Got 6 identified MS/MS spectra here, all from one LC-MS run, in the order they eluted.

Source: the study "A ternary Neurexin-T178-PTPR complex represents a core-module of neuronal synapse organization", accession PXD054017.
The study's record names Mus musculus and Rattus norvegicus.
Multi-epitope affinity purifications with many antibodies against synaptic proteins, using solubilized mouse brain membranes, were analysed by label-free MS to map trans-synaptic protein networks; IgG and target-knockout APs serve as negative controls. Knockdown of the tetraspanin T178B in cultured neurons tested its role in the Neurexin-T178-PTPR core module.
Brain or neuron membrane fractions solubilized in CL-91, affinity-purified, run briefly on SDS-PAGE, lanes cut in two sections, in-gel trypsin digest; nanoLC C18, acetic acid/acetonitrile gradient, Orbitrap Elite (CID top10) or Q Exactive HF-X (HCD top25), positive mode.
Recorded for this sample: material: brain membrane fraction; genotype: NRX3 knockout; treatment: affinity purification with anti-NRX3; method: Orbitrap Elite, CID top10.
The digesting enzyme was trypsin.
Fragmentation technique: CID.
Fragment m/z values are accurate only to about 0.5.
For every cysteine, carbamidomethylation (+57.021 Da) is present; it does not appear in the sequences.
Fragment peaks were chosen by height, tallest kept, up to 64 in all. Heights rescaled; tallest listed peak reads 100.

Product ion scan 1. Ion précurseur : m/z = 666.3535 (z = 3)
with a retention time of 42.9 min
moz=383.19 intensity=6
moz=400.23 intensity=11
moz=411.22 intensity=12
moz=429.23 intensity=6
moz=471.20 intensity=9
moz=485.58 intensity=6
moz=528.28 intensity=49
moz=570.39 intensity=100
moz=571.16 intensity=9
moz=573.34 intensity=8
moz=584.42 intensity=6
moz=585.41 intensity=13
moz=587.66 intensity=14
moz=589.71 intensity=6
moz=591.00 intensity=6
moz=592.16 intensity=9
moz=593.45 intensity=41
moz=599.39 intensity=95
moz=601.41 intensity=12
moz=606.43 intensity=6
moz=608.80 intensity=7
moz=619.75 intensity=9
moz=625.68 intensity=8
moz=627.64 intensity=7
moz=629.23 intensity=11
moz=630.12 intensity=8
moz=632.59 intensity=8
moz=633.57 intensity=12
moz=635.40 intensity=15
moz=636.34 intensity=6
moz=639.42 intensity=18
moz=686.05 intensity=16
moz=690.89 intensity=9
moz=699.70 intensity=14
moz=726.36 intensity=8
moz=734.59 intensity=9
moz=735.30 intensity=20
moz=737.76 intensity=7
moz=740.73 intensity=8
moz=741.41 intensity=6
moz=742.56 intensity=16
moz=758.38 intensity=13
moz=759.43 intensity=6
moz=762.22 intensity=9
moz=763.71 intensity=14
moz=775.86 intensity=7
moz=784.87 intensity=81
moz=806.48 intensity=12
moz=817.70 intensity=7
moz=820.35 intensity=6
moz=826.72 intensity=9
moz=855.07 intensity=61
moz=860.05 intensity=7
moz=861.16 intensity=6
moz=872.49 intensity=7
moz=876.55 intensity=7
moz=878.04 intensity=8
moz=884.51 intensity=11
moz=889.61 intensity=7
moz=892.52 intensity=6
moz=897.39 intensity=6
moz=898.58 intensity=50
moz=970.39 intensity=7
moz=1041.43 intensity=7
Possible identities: {"LESVPPPPPSPSAAAAGAPGAR": "90%"}
Monoisotopic mass: 1996.0378 Da; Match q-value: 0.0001; Protein: Arf-GAP with GTPase, ANK repeat and PH domain-containing protein 2 (Agap2, Q3UHD9); Protein's organism: Mus musculus; Order not fixed by the main ion series: L1-E2, S3-V4, P9-S12, P19-G20, A21-R22
Fragment assignments:
moz=383.19 intensity=6 id=y4-NH3
moz=400.23 intensity=11 id=y4
moz=411.22 intensity=12 id=b4-H2O
moz=429.23 intensity=6 id=b4
moz=471.20 intensity=9 id=y5
moz=485.58 intensity=6 id=?
moz=528.28 intensity=49 id=y6
moz=570.39 intensity=100 id=?
moz=571.16 intensity=9 id=?
moz=573.34 intensity=8 id=?
moz=584.42 intensity=6 id=?
moz=585.41 intensity=13 id=?
moz=587.66 intensity=14 id=?
moz=589.71 intensity=6 id=?
moz=591.00 intensity=6 id=y14^2
moz=592.16 intensity=9 id=?
moz=593.45 intensity=41 id=b12^2
moz=599.39 intensity=95 id=y7
moz=601.41 intensity=12 id=?
moz=606.43 intensity=6 id=?
moz=608.80 intensity=7 id=?
moz=619.75 intensity=9 id=?
moz=625.68 intensity=8 id=?
moz=627.64 intensity=7 id=?
moz=629.23 intensity=11 id=b13^2
moz=630.12 intensity=8 id=?
moz=632.59 intensity=8 id=?
moz=633.57 intensity=12 id=?
moz=635.40 intensity=15 id=?
moz=636.34 intensity=6 id=?
moz=639.42 intensity=18 id=y15^2
moz=686.05 intensity=16 id=?
moz=690.89 intensity=9 id=b15-H2O^2
moz=699.70 intensity=14 id=?
moz=726.36 intensity=8 id=b16-H2O^2
moz=734.59 intensity=9 id=?
moz=735.30 intensity=20 id=b16^2
moz=737.76 intensity=7 id=?
moz=740.73 intensity=8 id=?
moz=741.41 intensity=6 id=y9
moz=742.56 intensity=16 id=?
moz=758.38 intensity=13 id=?
moz=759.43 intensity=6 id=?
moz=762.22 intensity=9 id=?
moz=763.71 intensity=14 id=?
moz=775.86 intensity=7 id=?
moz=784.87 intensity=81 id=y18^2
moz=806.48 intensity=12 id=?
moz=817.70 intensity=7 id=?
moz=820.35 intensity=6 id=?
moz=826.72 intensity=9 id=?
moz=855.07 intensity=61 id=?
moz=860.05 intensity=7 id=?
moz=861.16 intensity=6 id=?
moz=872.49 intensity=7 id=?
moz=876.55 intensity=7 id=b20^2
moz=878.04 intensity=8 id=y20^2
moz=884.51 intensity=11 id=?
moz=889.61 intensity=7 id=?
moz=892.52 intensity=6 id=?
moz=897.39 intensity=6 id=?
moz=898.58 intensity=50 id=?
moz=970.39 intensity=7 id=?
moz=1041.43 intensity=7 id=?

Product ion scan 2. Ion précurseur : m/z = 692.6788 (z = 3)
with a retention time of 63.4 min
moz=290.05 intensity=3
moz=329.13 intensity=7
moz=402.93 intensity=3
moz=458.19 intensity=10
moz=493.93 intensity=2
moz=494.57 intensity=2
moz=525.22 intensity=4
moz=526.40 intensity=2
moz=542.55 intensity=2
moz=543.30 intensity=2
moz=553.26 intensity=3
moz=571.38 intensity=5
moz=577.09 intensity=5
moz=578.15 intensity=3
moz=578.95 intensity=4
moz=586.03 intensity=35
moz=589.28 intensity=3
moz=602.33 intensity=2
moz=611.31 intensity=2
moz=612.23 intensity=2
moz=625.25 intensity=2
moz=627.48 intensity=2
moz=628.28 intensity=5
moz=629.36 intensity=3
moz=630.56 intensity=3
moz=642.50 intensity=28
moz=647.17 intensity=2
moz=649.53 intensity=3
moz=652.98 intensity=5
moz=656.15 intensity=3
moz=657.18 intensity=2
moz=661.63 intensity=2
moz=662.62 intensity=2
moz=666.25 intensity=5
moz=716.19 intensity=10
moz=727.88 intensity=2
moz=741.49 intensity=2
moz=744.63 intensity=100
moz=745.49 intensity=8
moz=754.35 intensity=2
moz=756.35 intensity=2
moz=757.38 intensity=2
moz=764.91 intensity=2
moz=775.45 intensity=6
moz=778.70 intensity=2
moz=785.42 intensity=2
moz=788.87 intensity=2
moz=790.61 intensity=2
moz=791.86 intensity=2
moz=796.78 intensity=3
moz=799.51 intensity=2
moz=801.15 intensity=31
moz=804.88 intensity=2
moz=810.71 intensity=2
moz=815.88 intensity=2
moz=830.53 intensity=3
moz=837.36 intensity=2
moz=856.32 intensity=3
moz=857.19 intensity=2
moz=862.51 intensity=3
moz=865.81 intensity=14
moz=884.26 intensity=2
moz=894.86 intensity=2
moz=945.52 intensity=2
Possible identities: {"EGCEIGFIPSPVKLENMR": "99%"}
Monoisotopic mass: 2075.0180 Da; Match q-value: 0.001; Order not fixed by the main ion series: E1-C3, P9-R18
Fragment assignments:
moz=290.05 intensity=3 id=?
moz=329.13 intensity=7 id=b3-H2O
moz=402.93 intensity=3 id=?
moz=458.19 intensity=10 id=b4-H2O
moz=493.93 intensity=2 id=?
moz=494.57 intensity=2 id=?
moz=525.22 intensity=4 id=?
moz=526.40 intensity=2 id=?
moz=542.55 intensity=2 id=?
moz=543.30 intensity=2 id=?
moz=553.26 intensity=3 id=?
moz=571.38 intensity=5 id=?
moz=577.09 intensity=5 id=?
moz=578.15 intensity=3 id=?
moz=578.95 intensity=4 id=?
moz=586.03 intensity=35 id=y10^2
moz=589.28 intensity=3 id=b5
moz=602.33 intensity=2 id=?
moz=611.31 intensity=2 id=?
moz=612.23 intensity=2 id=?
moz=625.25 intensity=2 id=?
moz=627.48 intensity=2 id=?
moz=628.28 intensity=5 id=b6-H2O
moz=629.36 intensity=3 id=b6-H2O 13C
moz=630.56 intensity=3 id=?
moz=642.50 intensity=28 id=y11^2
moz=647.17 intensity=2 id=?
moz=649.53 intensity=3 id=?
moz=652.98 intensity=5 id=?
moz=656.15 intensity=3 id=?
moz=657.18 intensity=2 id=?
moz=661.63 intensity=2 id=?
moz=662.62 intensity=2 id=?
moz=666.25 intensity=5 id=?
moz=716.19 intensity=10 id=y12^2
moz=727.88 intensity=2 id=?
moz=741.49 intensity=2 id=?
moz=744.63 intensity=100 id=y13^2
moz=745.49 intensity=8 id=?
moz=754.35 intensity=2 id=?
moz=756.35 intensity=2 id=?
moz=757.38 intensity=2 id=?
moz=764.91 intensity=2 id=?
moz=775.45 intensity=6 id=?
moz=778.70 intensity=2 id=?
moz=785.42 intensity=2 id=?
moz=788.87 intensity=2 id=?
moz=790.61 intensity=2 id=?
moz=791.86 intensity=2 id=?
moz=796.78 intensity=3 id=?
moz=799.51 intensity=2 id=?
moz=801.15 intensity=31 id=y14^2
moz=804.88 intensity=2 id=?
moz=810.71 intensity=2 id=?
moz=815.88 intensity=2 id=?
moz=830.53 intensity=3 id=?
moz=837.36 intensity=2 id=?
moz=856.32 intensity=3 id=?
moz=857.19 intensity=2 id=?
moz=862.51 intensity=3 id=?
moz=865.81 intensity=14 id=y15^2
moz=884.26 intensity=2 id=?
moz=894.86 intensity=2 id=?
moz=945.52 intensity=2 id=?

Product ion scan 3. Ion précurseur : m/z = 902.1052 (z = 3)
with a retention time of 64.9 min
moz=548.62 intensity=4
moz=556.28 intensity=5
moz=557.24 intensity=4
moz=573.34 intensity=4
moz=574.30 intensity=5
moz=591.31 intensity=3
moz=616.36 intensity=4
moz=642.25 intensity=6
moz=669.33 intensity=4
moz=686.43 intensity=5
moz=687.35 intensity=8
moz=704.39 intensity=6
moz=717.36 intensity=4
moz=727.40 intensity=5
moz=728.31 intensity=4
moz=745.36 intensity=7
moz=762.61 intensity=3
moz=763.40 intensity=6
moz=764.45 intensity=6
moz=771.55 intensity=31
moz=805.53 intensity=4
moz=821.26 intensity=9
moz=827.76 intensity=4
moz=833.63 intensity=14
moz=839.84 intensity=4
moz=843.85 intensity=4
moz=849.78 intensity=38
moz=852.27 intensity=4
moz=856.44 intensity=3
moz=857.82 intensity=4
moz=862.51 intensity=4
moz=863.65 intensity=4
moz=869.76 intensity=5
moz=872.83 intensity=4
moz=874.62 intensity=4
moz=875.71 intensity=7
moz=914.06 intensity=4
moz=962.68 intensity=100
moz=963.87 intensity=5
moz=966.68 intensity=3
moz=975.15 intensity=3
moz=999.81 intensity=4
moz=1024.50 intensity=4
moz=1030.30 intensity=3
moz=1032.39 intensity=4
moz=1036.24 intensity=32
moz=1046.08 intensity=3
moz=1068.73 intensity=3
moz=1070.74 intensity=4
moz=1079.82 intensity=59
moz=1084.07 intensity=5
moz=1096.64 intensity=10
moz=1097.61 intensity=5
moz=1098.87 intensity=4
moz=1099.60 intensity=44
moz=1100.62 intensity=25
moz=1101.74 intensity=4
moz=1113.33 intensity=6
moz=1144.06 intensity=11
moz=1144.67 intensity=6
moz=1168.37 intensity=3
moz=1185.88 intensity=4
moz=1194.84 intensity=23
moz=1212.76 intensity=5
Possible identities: {"STQTESFPWVGGETTPGHFVLSSPR": "90%"}
Monoisotopic mass: 2703.2929 Da; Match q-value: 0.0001; Protein: RAS guanyl-releasing protein 1 (Rasgrp1, Q9Z1S3); Protein's organism: Mus musculus; Order not fixed by the main ion series: S1-Q3, P8-W9, G11-T15, P16-H18, F19-R25
Fragment assignments:
moz=548.62 intensity=4 id=?
moz=556.28 intensity=5 id=?
moz=557.24 intensity=4 id=?
moz=573.34 intensity=4 id=?
moz=574.30 intensity=5 id=?
moz=591.31 intensity=3 id=?
moz=616.36 intensity=4 id=?
moz=642.25 intensity=6 id=?
moz=669.33 intensity=4 id=?
moz=686.43 intensity=5 id=?
moz=687.35 intensity=8 id=?
moz=704.39 intensity=6 id=?
moz=717.36 intensity=4 id=?
moz=727.40 intensity=5 id=?
moz=728.31 intensity=4 id=?
moz=745.36 intensity=7 id=?
moz=762.61 intensity=3 id=?
moz=763.40 intensity=6 id=?
moz=764.45 intensity=6 id=?
moz=771.55 intensity=31 id=y15^2
moz=805.53 intensity=4 id=y7
moz=821.26 intensity=9 id=y16^2
moz=827.76 intensity=4 id=?
moz=833.63 intensity=14 id=y23-H2O^3
moz=839.84 intensity=4 id=?
moz=843.85 intensity=4 id=?
moz=849.78 intensity=38 id=?
moz=852.27 intensity=4 id=?
moz=856.44 intensity=3 id=?
moz=857.82 intensity=4 id=?
moz=862.51 intensity=4 id=?
moz=863.65 intensity=4 id=?
moz=869.76 intensity=5 id=?
moz=872.83 intensity=4 id=?
moz=874.62 intensity=4 id=?
moz=875.71 intensity=7 id=?
moz=914.06 intensity=4 id=?
moz=962.68 intensity=100 id=y18^2
moz=963.87 intensity=5 id=?
moz=966.68 intensity=3 id=?
moz=975.15 intensity=3 id=?
moz=999.81 intensity=4 id=?
moz=1024.50 intensity=4 id=?
moz=1030.30 intensity=3 id=?
moz=1032.39 intensity=4 id=?
moz=1036.24 intensity=32 id=y19^2
moz=1046.08 intensity=3 id=?
moz=1068.73 intensity=3 id=?
moz=1070.74 intensity=4 id=?
moz=1079.82 intensity=59 id=y20^2
moz=1084.07 intensity=5 id=?
moz=1096.64 intensity=10 id=y10
moz=1097.61 intensity=5 id=y10 13C
moz=1098.87 intensity=4 id=?
moz=1099.60 intensity=44 id=?
moz=1100.62 intensity=25 id=?
moz=1101.74 intensity=4 id=?
moz=1113.33 intensity=6 id=?
moz=1144.06 intensity=11 id=y21^2
moz=1144.67 intensity=6 id=?
moz=1168.37 intensity=3 id=?
moz=1185.88 intensity=4 id=?
moz=1194.84 intensity=23 id=y22^2
moz=1212.76 intensity=5 id=?

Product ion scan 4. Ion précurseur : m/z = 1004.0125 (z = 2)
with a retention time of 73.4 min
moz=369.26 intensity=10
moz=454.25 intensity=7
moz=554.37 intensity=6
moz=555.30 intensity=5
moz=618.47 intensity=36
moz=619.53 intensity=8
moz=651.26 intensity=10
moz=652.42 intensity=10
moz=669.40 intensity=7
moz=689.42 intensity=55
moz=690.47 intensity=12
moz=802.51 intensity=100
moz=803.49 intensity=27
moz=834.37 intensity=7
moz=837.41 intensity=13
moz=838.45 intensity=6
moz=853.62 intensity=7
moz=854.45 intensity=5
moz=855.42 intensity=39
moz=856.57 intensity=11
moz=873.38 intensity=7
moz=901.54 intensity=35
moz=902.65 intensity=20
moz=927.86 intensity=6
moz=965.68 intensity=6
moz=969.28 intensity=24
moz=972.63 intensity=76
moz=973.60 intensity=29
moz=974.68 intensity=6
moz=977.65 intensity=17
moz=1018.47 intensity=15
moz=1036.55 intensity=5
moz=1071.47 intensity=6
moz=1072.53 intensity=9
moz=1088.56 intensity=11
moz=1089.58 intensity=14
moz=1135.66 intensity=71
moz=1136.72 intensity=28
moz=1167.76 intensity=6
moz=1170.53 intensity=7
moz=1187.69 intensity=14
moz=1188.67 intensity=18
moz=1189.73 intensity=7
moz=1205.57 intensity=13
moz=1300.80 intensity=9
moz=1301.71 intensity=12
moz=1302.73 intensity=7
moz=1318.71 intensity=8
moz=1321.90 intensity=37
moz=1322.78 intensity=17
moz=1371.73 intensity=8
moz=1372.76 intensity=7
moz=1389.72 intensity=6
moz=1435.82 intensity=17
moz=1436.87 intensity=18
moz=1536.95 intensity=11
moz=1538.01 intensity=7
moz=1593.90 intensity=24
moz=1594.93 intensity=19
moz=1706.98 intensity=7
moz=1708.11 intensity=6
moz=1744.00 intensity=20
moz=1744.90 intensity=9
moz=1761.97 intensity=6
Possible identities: {"QGDIGTNWYAVLAGSLDVK": "99%"}
Monoisotopic mass: 2006.0109 Da; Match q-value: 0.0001; Order not fixed by the main ion series: Q1-D3, G14-D17, V18-K19
Fragment assignments:
moz=369.26 intensity=10 id=?
moz=454.25 intensity=7 id=b5-NH3
moz=554.37 intensity=6 id=b6-H2O
moz=555.30 intensity=5 id=?
moz=618.47 intensity=36 id=y6
moz=619.53 intensity=8 id=y6 13C
moz=651.26 intensity=10 id=?
moz=652.42 intensity=10 id=?
moz=669.40 intensity=7 id=b7-NH3
moz=689.42 intensity=55 id=y7
moz=690.47 intensity=12 id=y7 13C
moz=802.51 intensity=100 id=y8
moz=803.49 intensity=27 id=y8 13C
moz=834.37 intensity=7 id=?
moz=837.41 intensity=13 id=?
moz=838.45 intensity=6 id=?
moz=853.62 intensity=7 id=?
moz=854.45 intensity=5 id=?
moz=855.42 intensity=39 id=b8-NH3
moz=856.57 intensity=11 id=b8-NH3 13C
moz=873.38 intensity=7 id=?
moz=901.54 intensity=35 id=y9
moz=902.65 intensity=20 id=y9 13C
moz=927.86 intensity=6 id=?
moz=965.68 intensity=6 id=?
moz=969.28 intensity=24 id=?
moz=972.63 intensity=76 id=y10
moz=973.60 intensity=29 id=y10 13C
moz=974.68 intensity=6 id=?
moz=977.65 intensity=17 id=?
moz=1018.47 intensity=15 id=b9-NH3
moz=1036.55 intensity=5 id=?
moz=1071.47 intensity=6 id=?
moz=1072.53 intensity=9 id=?
moz=1088.56 intensity=11 id=b10-H2O
moz=1089.58 intensity=14 id=b10-NH3
moz=1135.66 intensity=71 id=y11
moz=1136.72 intensity=28 id=y11 13C
moz=1167.76 intensity=6 id=?
moz=1170.53 intensity=7 id=?
moz=1187.69 intensity=14 id=b11-H2O
moz=1188.67 intensity=18 id=b11-NH3
moz=1189.73 intensity=7 id=b11-NH3 13C
moz=1205.57 intensity=13 id=b11
moz=1300.80 intensity=9 id=b12-H2O
moz=1301.71 intensity=12 id=b12-NH3
moz=1302.73 intensity=7 id=b12-NH3 13C
moz=1318.71 intensity=8 id=b12
moz=1321.90 intensity=37 id=y12
moz=1322.78 intensity=17 id=y12 13C
moz=1371.73 intensity=8 id=b13-H2O
moz=1372.76 intensity=7 id=?
moz=1389.72 intensity=6 id=b13
moz=1435.82 intensity=17 id=y13
moz=1436.87 intensity=18 id=y13 13C
moz=1536.95 intensity=11 id=y14
moz=1538.01 intensity=7 id=y14 13C
moz=1593.90 intensity=24 id=y15
moz=1594.93 intensity=19 id=y15 13C
moz=1706.98 intensity=7 id=y16
moz=1708.11 intensity=6 id=y16 13C
moz=1744.00 intensity=20 id=b17-H2O
moz=1744.90 intensity=9 id=?
moz=1761.97 intensity=6 id=b17

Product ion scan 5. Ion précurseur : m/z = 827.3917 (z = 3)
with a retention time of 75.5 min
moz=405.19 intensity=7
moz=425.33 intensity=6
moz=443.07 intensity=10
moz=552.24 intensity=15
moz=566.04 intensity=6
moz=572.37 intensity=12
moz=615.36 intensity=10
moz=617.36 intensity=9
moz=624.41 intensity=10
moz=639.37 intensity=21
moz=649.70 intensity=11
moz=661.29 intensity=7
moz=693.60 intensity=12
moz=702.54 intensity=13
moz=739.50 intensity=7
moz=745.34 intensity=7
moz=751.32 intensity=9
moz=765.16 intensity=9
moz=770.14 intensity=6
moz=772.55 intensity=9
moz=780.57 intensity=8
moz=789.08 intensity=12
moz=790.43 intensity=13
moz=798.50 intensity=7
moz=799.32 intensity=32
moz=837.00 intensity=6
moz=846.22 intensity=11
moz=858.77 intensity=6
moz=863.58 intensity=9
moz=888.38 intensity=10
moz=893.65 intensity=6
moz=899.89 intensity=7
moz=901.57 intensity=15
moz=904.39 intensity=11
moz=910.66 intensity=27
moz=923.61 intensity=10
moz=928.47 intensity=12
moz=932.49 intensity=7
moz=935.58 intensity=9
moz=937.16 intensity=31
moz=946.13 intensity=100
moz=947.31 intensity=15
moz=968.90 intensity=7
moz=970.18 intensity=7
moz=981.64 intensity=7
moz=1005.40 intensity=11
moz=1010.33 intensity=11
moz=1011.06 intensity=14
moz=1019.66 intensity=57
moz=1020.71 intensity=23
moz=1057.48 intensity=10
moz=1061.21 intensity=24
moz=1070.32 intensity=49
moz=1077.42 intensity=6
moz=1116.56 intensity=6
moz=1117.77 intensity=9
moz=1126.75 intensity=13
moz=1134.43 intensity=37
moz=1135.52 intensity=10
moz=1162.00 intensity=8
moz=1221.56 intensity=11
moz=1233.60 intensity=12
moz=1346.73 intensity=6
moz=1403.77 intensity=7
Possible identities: {"DILTFAENPFVVGMFCSFETR": "99%"}
Monoisotopic mass: 2479.1552 Da; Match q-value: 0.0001; Order not fixed by the main ion series: D1-I2, P9-V11, M14-F15, E19-R21
Fragment assignments:
moz=405.19 intensity=7 id=y3
moz=425.33 intensity=6 id=b4-H2O
moz=443.07 intensity=10 id=?
moz=552.24 intensity=15 id=y4
moz=566.04 intensity=6 id=?
moz=572.37 intensity=12 id=b5-H2O
moz=615.36 intensity=10 id=b11-H2O^2
moz=617.36 intensity=9 id=y10^2
moz=624.41 intensity=10 id=b11^2
moz=639.37 intensity=21 id=y5
moz=649.70 intensity=11 id=?
moz=661.29 intensity=7 id=b6
moz=693.60 intensity=12 id=?
moz=702.54 intensity=13 id=b13^2
moz=739.50 intensity=7 id=?
moz=745.34 intensity=7 id=?
moz=751.32 intensity=9 id=?
moz=765.16 intensity=9 id=?
moz=770.14 intensity=6 id=?
moz=772.55 intensity=9 id=?
moz=780.57 intensity=8 id=?
moz=789.08 intensity=12 id=y13^2
moz=790.43 intensity=13 id=b7
moz=798.50 intensity=7 id=?
moz=799.32 intensity=32 id=y6
moz=837.00 intensity=6 id=y14-H2O^2
moz=846.22 intensity=11 id=y14^2
moz=858.77 intensity=6 id=?
moz=863.58 intensity=9 id=?
moz=888.38 intensity=10 id=?
moz=893.65 intensity=6 id=?
moz=899.89 intensity=7 id=?
moz=901.57 intensity=15 id=y15-H2O^2
moz=904.39 intensity=11 id=b8
moz=910.66 intensity=27 id=y15^2
moz=923.61 intensity=10 id=?
moz=928.47 intensity=12 id=y7-H2O
moz=932.49 intensity=7 id=?
moz=935.58 intensity=9 id=?
moz=937.16 intensity=31 id=?
moz=946.13 intensity=100 id=y16^2
moz=947.31 intensity=15 id=?
moz=968.90 intensity=7 id=?
moz=970.18 intensity=7 id=?
moz=981.64 intensity=7 id=?
moz=1005.40 intensity=11 id=?
moz=1010.33 intensity=11 id=?
moz=1011.06 intensity=14 id=?
moz=1019.66 intensity=57 id=y17^2
moz=1020.71 intensity=23 id=?
moz=1057.48 intensity=10 id=?
moz=1061.21 intensity=24 id=?
moz=1070.32 intensity=49 id=y18^2
moz=1077.42 intensity=6 id=y8
moz=1116.56 intensity=6 id=y9-H2O
moz=1117.77 intensity=9 id=?
moz=1126.75 intensity=13 id=y19^2
moz=1134.43 intensity=37 id=y9
moz=1135.52 intensity=10 id=y9 13C
moz=1162.00 intensity=8 id=?
moz=1221.56 intensity=11 id=?
moz=1233.60 intensity=12 id=y10
moz=1346.73 intensity=6 id=b12
moz=1403.77 intensity=7 id=b13

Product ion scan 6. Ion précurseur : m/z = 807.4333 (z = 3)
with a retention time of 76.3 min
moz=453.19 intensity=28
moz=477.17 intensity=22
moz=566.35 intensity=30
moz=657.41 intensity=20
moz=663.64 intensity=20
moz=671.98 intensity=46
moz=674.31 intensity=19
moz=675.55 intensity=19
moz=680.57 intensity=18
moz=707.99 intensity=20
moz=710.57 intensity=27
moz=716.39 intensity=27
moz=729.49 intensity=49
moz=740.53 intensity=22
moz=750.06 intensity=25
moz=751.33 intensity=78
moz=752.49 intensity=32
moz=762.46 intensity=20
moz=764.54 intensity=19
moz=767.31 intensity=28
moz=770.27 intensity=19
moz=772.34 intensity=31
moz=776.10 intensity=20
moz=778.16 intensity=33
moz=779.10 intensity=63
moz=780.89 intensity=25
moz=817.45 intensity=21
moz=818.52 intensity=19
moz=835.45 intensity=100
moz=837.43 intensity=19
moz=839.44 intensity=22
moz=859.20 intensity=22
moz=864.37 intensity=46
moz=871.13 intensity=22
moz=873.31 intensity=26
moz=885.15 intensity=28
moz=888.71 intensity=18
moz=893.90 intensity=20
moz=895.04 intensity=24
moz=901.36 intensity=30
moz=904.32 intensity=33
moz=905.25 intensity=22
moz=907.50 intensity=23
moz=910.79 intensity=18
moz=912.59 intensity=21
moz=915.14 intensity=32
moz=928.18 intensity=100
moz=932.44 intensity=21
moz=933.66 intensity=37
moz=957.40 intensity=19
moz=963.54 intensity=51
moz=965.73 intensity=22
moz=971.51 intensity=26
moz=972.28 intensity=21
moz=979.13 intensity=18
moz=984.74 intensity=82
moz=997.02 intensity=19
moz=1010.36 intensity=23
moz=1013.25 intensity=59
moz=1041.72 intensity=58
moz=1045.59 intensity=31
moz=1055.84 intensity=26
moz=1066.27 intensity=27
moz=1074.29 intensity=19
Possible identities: {"(-17.03)-QLEVINAIVDPSLNLDLLMGNR": "90%"}
Monoisotopic mass: 2419.2781 Da; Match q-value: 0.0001; Protein: Centrosomal protein of 170 kDa protein B (Cep170b, Q80U49); Protein's organism: Mus musculus; Order not fixed by the main ion series: Q1-V4, P11-L13, N14-L18, M19-R22
Fragment assignments:
moz=453.19 intensity=28 id=b4
moz=477.17 intensity=22 id=y4
moz=566.35 intensity=30 id=b5
moz=657.41 intensity=20 id=?
moz=663.64 intensity=20 id=?
moz=671.98 intensity=46 id=y12^2
moz=674.31 intensity=19 id=?
moz=675.55 intensity=19 id=?
moz=680.57 intensity=18 id=?
moz=707.99 intensity=20 id=?
moz=710.57 intensity=27 id=?
moz=716.39 intensity=27 id=?
moz=729.49 intensity=49 id=y13^2
moz=740.53 intensity=22 id=?
moz=750.06 intensity=25 id=?
moz=751.33 intensity=78 id=b7
moz=752.49 intensity=32 id=b7 13C
moz=762.46 intensity=20 id=?
moz=764.54 intensity=19 id=?
moz=767.31 intensity=28 id=?
moz=770.27 intensity=19 id=?
moz=772.34 intensity=31 id=?
moz=776.10 intensity=20 id=?
moz=778.16 intensity=33 id=?
moz=779.10 intensity=63 id=y14^2
moz=780.89 intensity=25 id=?
moz=817.45 intensity=21 id=?
moz=818.52 intensity=19 id=?
moz=835.45 intensity=100 id=y15^2
moz=837.43 intensity=19 id=?
moz=839.44 intensity=22 id=?
moz=859.20 intensity=22 id=?
moz=864.37 intensity=46 id=b8
moz=871.13 intensity=22 id=y16^2
moz=873.31 intensity=26 id=?
moz=885.15 intensity=28 id=?
moz=888.71 intensity=18 id=?
moz=893.90 intensity=20 id=?
moz=895.04 intensity=24 id=?
moz=901.36 intensity=30 id=?
moz=904.32 intensity=33 id=?
moz=905.25 intensity=22 id=?
moz=907.50 intensity=23 id=?
moz=910.79 intensity=18 id=?
moz=912.59 intensity=21 id=?
moz=915.14 intensity=32 id=?
moz=928.18 intensity=100 id=y17^2
moz=932.44 intensity=21 id=?
moz=933.66 intensity=37 id=?
moz=957.40 intensity=19 id=?
moz=963.54 intensity=51 id=b9
moz=965.73 intensity=22 id=?
moz=971.51 intensity=26 id=?
moz=972.28 intensity=21 id=?
moz=979.13 intensity=18 id=?
moz=984.74 intensity=82 id=y18^2
moz=997.02 intensity=19 id=?
moz=1010.36 intensity=23 id=?
moz=1013.25 intensity=59 id=?
moz=1041.72 intensity=58 id=?
moz=1045.59 intensity=31 id=y9
moz=1055.84 intensity=26 id=?
moz=1066.27 intensity=27 id=?
moz=1074.29 intensity=19 id=?